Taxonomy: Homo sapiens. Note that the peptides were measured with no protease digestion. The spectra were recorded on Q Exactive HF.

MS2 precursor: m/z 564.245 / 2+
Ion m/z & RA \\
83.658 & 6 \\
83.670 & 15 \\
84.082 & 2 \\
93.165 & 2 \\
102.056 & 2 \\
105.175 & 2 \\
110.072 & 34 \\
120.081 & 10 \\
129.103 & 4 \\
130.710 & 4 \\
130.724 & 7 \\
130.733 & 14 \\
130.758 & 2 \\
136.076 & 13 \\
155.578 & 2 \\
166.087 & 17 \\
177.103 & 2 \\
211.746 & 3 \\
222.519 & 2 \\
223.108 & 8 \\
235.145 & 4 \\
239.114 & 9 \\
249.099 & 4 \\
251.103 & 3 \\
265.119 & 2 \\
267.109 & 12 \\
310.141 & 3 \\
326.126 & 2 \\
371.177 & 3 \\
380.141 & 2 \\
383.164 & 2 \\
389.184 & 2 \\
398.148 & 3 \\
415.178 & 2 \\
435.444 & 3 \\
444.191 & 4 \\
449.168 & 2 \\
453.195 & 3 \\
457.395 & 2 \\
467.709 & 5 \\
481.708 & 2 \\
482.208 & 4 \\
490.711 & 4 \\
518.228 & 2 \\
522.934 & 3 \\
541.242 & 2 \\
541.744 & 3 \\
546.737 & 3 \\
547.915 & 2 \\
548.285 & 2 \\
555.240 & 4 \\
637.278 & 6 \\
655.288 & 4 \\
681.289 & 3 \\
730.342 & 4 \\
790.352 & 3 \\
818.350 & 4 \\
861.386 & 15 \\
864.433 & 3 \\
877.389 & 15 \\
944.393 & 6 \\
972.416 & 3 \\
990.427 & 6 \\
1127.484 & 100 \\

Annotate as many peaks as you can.
166.087 y1 +F
223.108 y2 +G
310.141 y3 +S
730.342 y6 +KEY
861.386 y7 +M
990.427 y8 +E
267.109 b2 +HE
398.148 b3 +M
655.288 b5 +KE
818.350 b6 +Y
453.195 b7++ +S
481.708 b8++ +G
972.416 y8-H2O
249.099 b2-H2O
380.141 b3-H2O
637.278 b5-H2O
444.191 b7-H2O++
944.393 b8-H2O
239.114 a2
790.352 a6
555.240 precursor-H2O++
1127.484 precursor
251.103 internal YS
371.177 internal EMK-H2O
389.184 internal EMK
518.228 internal EMKE
84.082 immonium K-NH3
102.056 immonium E
110.072 immonium H
120.081 immonium F
136.076 immonium Y

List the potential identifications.
HEMKEYSGF
How sure: near certain